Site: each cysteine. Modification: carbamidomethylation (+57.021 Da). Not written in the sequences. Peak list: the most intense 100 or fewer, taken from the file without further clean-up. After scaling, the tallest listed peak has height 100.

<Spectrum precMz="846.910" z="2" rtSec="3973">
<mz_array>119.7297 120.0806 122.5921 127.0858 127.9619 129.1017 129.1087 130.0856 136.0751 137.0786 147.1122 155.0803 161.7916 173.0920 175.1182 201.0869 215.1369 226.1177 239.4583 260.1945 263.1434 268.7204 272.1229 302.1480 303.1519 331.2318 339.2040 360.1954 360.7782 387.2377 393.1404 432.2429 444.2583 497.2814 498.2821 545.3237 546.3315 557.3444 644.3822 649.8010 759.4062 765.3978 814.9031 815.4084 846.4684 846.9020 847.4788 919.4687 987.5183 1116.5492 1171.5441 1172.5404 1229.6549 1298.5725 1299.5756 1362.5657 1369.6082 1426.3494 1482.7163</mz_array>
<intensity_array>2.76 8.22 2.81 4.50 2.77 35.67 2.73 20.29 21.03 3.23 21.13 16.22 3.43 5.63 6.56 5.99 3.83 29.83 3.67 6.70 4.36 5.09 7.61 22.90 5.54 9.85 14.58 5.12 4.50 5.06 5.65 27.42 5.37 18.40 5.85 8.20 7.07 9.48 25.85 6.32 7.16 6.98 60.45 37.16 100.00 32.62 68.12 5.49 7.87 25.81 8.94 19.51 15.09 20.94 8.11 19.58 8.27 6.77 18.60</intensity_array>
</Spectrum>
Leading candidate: YNDALEEVDLKNNR - confident, 99%
Share of listed intensity explained: 13%
Source protein: Endoplasmic reticulum transmembrane protein (MEDL_29477, A0A8S3S1G2)
Explained peaks: 136.0751 = imm Y | 137.0786 = imm Y+i | 175.1182 = y1 | 393.1404 = b3 | 644.3822 = y5 | 759.4062 = y6 | 987.5183 = y8 | 1116.5492 = y9 | 1229.6549 = y10

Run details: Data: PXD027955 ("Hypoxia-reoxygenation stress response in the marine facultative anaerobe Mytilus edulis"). The sample derives from Mytilus edulis. Experimental condition: material: digestive gland mitochondria; extract: phosphoprotein enrichment; treatment: normoxic control. Proteins were cut into peptides with trypsin. Mass spectrometer: Q Exactive.